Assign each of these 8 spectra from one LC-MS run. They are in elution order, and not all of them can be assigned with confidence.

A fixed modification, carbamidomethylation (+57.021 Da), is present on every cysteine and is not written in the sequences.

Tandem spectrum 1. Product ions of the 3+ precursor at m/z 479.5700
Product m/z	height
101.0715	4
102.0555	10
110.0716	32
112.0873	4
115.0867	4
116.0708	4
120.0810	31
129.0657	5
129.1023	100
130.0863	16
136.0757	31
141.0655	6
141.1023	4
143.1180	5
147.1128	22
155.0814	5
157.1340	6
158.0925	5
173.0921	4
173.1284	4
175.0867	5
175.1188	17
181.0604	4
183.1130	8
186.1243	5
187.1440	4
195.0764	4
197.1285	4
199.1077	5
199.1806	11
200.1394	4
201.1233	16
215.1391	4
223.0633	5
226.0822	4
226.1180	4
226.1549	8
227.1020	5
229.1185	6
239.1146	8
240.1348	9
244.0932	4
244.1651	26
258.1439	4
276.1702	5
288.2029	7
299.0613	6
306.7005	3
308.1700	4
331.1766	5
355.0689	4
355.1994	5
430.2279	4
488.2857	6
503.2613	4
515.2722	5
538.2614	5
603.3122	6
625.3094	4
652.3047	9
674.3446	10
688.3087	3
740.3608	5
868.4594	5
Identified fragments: {"147.1128": "y1", "244.1651": "y2", "740.3608": "y6", "868.4594": "y7", "229.1185": "b2", "129.1023": "y1-H2O", "130.0863": "y1-NH3", "226.1549": "y2-H2O", "355.1994": "y3-H2O", "201.1233": "a2", "102.0555": "imm E", "120.0810": "imm F", "136.0757": "imm Y"}
Assignment: VENPEKYGFEPK, probability 90%
Chemical formula: C66H97N15O21
Error: -7.1 ppm
Bond coverage: 5 of 11
Another precursor seems to contribute: HTLGENIADNGGLK (3+, m/z 480.25): b2 239.1146, y5 488.2857, b5 538.2614, y6 603.3122, b6 652.3047, y7 674.3446

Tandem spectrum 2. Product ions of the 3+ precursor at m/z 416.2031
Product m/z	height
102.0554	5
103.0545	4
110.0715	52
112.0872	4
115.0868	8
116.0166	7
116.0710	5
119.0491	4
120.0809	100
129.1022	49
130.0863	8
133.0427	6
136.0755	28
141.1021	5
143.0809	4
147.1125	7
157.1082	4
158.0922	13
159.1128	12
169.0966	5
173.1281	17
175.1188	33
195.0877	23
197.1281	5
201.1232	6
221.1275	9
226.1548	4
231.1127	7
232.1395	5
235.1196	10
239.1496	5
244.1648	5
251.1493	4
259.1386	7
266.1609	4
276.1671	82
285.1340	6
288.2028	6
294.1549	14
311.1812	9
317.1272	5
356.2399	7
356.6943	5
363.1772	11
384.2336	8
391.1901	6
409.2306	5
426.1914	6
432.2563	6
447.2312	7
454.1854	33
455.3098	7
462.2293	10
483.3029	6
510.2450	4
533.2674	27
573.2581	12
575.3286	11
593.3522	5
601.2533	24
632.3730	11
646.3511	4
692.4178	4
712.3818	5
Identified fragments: {"175.1188": "y1", "276.1671": "y2", "391.1901": "y3", "462.2293": "y4", "533.2674": "y5", "646.3511": "y6", "195.0877": "b2", "294.1549": "b3", "454.1854": "b4", "601.2533": "b5", "157.1082": "y1-H2O", "158.0922": "y1-NH3", "259.1386": "y2-NH3", "266.1609": "a3", "426.1914": "a4", "573.2581": "a5", "115.0868": "int. AA-CO", "143.0809": "int. AA", "317.1272": "int. GVC", "110.0715": "imm H", "112.0872": "imm R-NH3", "120.0809": "imm F", "133.0427": "imm C(cam)"}
Assignment: HGVCFLAADTR, probability 99%
Chemical formula: C53H83N17O16S
Error: -4.0 ppm
Bond coverage: 9 of 10

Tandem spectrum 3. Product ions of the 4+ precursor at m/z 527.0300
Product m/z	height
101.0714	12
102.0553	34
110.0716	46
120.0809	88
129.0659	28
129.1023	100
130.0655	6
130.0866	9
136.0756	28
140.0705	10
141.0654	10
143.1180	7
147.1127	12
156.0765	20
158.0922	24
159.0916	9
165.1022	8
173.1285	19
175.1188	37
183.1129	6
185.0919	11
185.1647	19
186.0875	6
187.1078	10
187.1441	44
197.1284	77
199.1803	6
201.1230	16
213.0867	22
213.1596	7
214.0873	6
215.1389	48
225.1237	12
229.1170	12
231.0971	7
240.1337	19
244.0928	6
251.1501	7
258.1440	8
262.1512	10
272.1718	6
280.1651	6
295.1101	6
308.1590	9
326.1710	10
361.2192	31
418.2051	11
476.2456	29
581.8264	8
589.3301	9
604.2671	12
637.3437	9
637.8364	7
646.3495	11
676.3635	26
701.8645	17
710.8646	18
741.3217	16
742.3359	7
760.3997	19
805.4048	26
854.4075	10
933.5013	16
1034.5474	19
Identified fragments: {"175.1188": "y1", "262.1512": "y2", "361.2192": "y3", "476.2456": "y4", "589.3301": "y5", "676.3635": "y6", "805.4048": "y7", "933.5013": "y8", "1034.5474": "y9", "581.8264": "y10 2+", "646.3495": "y11 2+", "710.8646": "y12 2+", "760.3997": "y13 2+", "158.0922": "y1-NH3", "637.3437": "y11-H2O 2+", "637.8364": "y11-NH3 2+", "701.8645": "y12-H2O 2+", "225.1237": "b2-H2O", "102.0553": "a1", "215.1389": "a2"}
Assignment: EIETLVEEKTKESLDVSR, probability 99%
Chemical formula: C89H153N23O35
Error: +0.5 ppm
Bond coverage: 13 of 17

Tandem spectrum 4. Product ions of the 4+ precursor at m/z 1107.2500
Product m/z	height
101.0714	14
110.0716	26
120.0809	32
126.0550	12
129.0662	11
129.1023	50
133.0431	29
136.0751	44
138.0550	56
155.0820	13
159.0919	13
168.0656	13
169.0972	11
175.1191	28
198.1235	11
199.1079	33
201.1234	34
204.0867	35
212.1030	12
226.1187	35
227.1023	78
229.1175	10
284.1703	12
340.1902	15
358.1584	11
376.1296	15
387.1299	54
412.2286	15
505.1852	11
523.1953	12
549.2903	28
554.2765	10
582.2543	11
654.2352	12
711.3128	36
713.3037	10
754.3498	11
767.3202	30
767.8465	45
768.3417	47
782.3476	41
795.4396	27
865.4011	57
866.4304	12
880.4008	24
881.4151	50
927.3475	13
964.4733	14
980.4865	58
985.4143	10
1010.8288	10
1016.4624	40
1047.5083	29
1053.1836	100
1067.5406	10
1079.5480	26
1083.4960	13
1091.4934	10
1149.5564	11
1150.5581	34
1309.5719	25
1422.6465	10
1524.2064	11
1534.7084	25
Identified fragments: {"284.1703": "y2", "412.2286": "y4", "549.2903": "y5", "865.4011": "y8", "964.4733": "y9", "1149.5564": "y11", "1309.5719": "y12", "1534.7084": "y14", "767.8465": "y14 2+", "1083.4960": "y20 2+", "201.1234": "b2", "767.3202": "b6", "880.4008": "b7", "129.1023": "y1-H2O", "376.1296": "int. SCQ", "387.1299": "int. CPE", "523.1953": "int. SCQF", "711.3128": "int. PPNCIE", "101.0714": "imm Q", "110.0716": "imm H", "120.0809": "imm F", "133.0431": "imm C(cam)", "768.3417": "y14 2+ iso1", "1150.5581": "y11 iso1"}
Assignment: ISCQFMLCPELPPNCIEAVVVADSCPQCGQVGCVHAGHK with an M+1 precursor, probability 45%; else ISCQFMLCPELPPN[Deamidated]CIEAVVVADSCPQCGQVGCVHAGHK, probability 40%

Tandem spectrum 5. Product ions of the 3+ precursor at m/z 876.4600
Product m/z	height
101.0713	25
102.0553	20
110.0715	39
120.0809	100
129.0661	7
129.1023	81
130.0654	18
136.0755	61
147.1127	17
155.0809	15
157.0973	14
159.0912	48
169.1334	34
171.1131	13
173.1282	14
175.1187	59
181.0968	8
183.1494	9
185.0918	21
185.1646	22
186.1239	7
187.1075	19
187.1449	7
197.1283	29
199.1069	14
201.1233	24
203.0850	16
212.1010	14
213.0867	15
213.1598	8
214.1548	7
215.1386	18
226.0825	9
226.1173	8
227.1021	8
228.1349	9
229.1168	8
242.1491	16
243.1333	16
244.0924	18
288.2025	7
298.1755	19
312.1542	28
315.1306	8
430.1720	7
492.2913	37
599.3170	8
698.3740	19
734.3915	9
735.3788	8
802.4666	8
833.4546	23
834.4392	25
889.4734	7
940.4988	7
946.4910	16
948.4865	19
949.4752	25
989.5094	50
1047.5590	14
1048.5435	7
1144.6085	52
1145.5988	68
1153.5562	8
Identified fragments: {"175.1187": "y1", "288.2025": "y2", "492.2913": "y4", "734.3915": "y6", "833.4546": "y7", "948.4865": "y8", "1047.5590": "y9", "1144.6085": "y10", "157.0973": "b2", "599.3170": "b6", "698.3740": "b7", "940.4988": "b9", "129.1023": "a2", "312.1542": "int. PVD", "315.1306": "int. NEA", "430.1720": "int. WDQ", "101.0713": "imm Q", "102.0553": "imm E", "120.0809": "imm F", "159.0912": "imm W"}
Assignment: VGKNEAVLEWDQLPVDVQNGFIR with an M+1 precursor, probability 90%
Chemical formula: C118H184N32O36
Bond coverage: 12 of 22

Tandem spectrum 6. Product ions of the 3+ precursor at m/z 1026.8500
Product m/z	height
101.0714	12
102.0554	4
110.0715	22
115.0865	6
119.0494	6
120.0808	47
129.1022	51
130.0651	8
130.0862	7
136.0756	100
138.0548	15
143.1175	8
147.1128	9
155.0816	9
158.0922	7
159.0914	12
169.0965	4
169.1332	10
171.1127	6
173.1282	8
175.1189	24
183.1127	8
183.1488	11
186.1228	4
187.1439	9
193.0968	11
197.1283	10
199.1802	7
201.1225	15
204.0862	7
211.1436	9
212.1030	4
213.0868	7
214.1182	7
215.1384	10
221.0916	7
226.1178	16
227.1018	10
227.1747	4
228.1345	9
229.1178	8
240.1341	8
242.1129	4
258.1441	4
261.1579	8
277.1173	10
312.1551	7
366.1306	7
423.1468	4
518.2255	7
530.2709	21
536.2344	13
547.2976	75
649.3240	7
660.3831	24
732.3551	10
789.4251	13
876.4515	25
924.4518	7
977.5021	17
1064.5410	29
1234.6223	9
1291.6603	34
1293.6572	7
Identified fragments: {"175.1189": "y1", "547.2976": "y4", "660.3831": "y5", "789.4251": "y6", "876.4515": "y7", "977.5021": "y8", "1064.5410": "y9", "1291.6603": "y12", "171.1127": "b2", "536.2344": "b5", "649.3240": "b6", "158.0922": "y1-NH3", "530.2709": "y4-NH3", "518.2255": "b5-H2O", "732.3551": "b7-H2O", "143.1175": "a2", "173.1282": "int. LS-CO", "183.1127": "int. LS-H2O", "183.1488": "int. IP-CO", "187.1439": "int. IT-CO", "193.0968": "int. GY-CO", "197.1283": "int. IT-H2O", "201.1225": "int. LS", "211.1436": "int. IP", "214.1182": "int. VGG", "215.1384": "int. IT", "221.0916": "int. GY", "226.1178": "int. PQ", "228.1345": "int. GGL", "229.1178": "int. DI", "240.1341": "int. EK-H2O", "258.1441": "int. EK", "261.1579": "int. IF", "277.1173": "int. FE", "366.1306": "int. YSD", "101.0714": "imm Q", "102.0554": "imm E", "120.0808": "imm F", "136.0756": "imm Y"}
Assignment: LGYSDITIFEKQ[Deamidated]EYVGGLSTSEIPQFR, probability 70%; else LGYSDITIFEKQEYVGGLSTSEIPQFR with an M+1 precursor, probability 20%

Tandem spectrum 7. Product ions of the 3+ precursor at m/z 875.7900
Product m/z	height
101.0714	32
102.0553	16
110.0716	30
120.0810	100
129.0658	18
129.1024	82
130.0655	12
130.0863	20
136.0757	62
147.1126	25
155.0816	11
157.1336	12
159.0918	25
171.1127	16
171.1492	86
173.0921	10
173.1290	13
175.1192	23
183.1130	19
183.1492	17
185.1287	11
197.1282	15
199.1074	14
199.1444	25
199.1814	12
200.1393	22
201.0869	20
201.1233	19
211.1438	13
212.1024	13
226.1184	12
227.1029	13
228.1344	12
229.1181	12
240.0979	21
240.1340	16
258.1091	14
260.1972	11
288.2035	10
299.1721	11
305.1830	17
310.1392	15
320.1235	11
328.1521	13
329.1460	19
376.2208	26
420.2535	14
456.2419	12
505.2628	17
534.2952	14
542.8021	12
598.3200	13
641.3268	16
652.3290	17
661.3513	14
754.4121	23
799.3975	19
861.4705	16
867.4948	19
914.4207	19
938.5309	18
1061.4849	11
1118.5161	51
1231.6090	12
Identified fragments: {"147.1126": "y1", "305.1830": "y3", "376.2208": "y4", "505.2628": "y5", "652.3290": "y6", "799.3975": "y7", "914.4207": "y8", "1061.4849": "y9", "1118.5161": "y10", "1231.6090": "y11", "199.1444": "b2", "129.1024": "y1-H2O", "130.0863": "y1-NH3", "200.1393": "y2-H2O", "201.1233": "y2-NH3", "171.1492": "a2", "299.1721": "int. GQL", "310.1392": "int. PTE-H2O", "320.1235": "int. GFD", "328.1521": "int. PTE", "329.1460": "int. AEQ", "456.2419": "int. PTEK", "641.3268": "int. PTEKGQ", "101.0714": "imm Q", "102.0553": "imm E", "120.0810": "imm F"}
Assignment: VVPTEKGQLLAEQLGFDFFEASAK with an M+1 precursor, probability 55%; else VVPTEKGQ[Deamidated]LLAEQLGFDFFEASAK, probability 20%; else VVPTEKGQLLAEQ[Deamidated]LGFDFFEASAK, probability 15%

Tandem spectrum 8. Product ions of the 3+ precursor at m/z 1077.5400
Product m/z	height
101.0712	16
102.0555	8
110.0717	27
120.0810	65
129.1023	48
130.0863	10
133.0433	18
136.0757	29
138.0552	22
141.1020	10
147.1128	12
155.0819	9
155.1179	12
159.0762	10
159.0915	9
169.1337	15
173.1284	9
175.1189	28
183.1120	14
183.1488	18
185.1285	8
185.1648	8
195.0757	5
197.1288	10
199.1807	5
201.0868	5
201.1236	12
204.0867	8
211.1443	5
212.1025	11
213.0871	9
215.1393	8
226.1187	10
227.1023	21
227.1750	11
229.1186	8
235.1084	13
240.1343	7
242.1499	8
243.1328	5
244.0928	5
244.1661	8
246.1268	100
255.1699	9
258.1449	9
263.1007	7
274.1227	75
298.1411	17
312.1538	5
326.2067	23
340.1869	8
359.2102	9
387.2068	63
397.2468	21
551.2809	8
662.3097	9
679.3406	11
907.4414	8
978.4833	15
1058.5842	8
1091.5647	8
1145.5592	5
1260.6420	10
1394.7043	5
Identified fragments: {"147.1128": "y1", "551.2809": "y4", "679.3406": "y5", "907.4414": "y7", "978.4833": "y8", "1091.5647": "y9", "1394.7043": "y12", "274.1227": "b2", "387.2068": "b3", "129.1023": "y1-H2O", "130.0863": "y1-NH3", "258.1449": "y2-H2O", "662.3097": "y5-NH3", "133.0433": "a1", "246.1268": "a2", "359.2102": "a3", "183.1488": "int. PL-CO", "185.1285": "int. LA", "199.1807": "int. LI-CO", "201.0868": "int. EA", "201.1236": "int. LD-CO", "211.1443": "int. PL", "212.1025": "int. NP", "215.1393": "int. LE-CO", "227.1023": "int. PE", "227.1750": "int. LI", "229.1186": "int. LD", "235.1084": "int. FS", "243.1328": "int. LE", "244.0928": "int. DQ", "263.1007": "int. DF", "298.1411": "int. PEA", "340.1869": "int. PLE", "101.0712": "imm Q", "102.0555": "imm E", "110.0717": "imm H", "120.0810": "imm F"}
Assignment: CLIVDFSNPEAPLEIHTAMLALDQFQEK with an M+1 precursor, probability 90%
Chemical formula: C144H225N35O45S2
Bond coverage: 9 of 27

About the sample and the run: The specimen is from Homo sapiens. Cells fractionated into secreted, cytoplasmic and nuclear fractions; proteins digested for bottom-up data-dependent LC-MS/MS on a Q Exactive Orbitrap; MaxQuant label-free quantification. Experimental condition: material: primary fibroblasts; treatment: untreated control; extract: cytoplasmic fraction; method: LC-MS/MS data-dependent, Q Exactive, label-free. Peptides were generated by digestion with trypsin. Note that fragmentation was by HCD.